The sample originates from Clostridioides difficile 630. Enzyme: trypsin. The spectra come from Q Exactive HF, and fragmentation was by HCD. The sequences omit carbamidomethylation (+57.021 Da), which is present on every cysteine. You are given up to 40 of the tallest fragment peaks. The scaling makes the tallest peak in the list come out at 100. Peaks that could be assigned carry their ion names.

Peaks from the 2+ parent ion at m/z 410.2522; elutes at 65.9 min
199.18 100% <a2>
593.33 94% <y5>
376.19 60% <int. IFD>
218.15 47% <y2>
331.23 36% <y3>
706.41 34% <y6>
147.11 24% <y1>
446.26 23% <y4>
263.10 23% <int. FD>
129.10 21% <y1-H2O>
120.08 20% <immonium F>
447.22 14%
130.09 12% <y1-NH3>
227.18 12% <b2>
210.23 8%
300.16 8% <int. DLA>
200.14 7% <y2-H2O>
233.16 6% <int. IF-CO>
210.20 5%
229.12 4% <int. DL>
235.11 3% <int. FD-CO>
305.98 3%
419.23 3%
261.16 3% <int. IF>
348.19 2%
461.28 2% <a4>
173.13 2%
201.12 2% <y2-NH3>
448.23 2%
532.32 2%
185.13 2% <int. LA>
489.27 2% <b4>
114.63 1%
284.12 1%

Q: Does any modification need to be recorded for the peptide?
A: The answer is no.

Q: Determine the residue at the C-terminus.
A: Lysine, K.

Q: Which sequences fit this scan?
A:
#1 IIFDLAK (0.99)